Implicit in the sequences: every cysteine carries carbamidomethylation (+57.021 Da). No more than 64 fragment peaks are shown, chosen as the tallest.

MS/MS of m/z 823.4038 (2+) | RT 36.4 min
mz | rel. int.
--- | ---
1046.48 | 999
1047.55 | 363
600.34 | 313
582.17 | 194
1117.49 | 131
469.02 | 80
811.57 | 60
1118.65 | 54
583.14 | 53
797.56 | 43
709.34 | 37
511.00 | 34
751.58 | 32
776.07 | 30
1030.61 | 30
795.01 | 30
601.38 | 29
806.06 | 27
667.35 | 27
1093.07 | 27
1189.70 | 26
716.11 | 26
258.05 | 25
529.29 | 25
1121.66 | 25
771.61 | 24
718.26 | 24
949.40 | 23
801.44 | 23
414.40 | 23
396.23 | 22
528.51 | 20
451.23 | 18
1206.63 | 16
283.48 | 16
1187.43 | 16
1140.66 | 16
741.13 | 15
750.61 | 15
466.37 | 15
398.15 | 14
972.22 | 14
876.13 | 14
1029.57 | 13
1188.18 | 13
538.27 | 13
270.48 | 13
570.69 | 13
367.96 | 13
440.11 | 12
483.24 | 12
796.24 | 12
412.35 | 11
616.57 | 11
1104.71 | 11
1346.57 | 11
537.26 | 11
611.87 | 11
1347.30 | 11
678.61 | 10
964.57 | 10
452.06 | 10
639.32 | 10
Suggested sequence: DALSAAAPPYFTYMK
ID confidence: 90%
Formula: C77H112N16O22S; Calculated monoisotopic mass: 1644.7858 Da; Mass error: +4.4 ppm; Intensity explained: 67%; Bond coverage: 3 of 14; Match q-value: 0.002; Protein's organism: Trypanosoma brucei
Fragment assignments: 529.29 (b6), 582.17 (b7-H2O), 583.14 (b7-H2O 13C), 600.34 (b7), 601.38 (b7 13C), 949.40 (y7), 1046.48 (y8), 1047.55 (y8 13C), 1117.49 (y9), 1118.65 (y9 13C)

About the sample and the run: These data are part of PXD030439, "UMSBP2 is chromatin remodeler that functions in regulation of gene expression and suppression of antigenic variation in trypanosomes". organism=Trypanosoma brucei. Sample details: material: cell lysate; treatment: affinity pull-down with TbUMSBP2 bait; extract: high-salt eluate, SDS-PAGE gel band, tryptic digest. Digestion was done with trypsin. Note that the data were acquired on LTQ Orbitrap with CID fragmentation. MS2 resolution: low (0.5 m/z tolerance).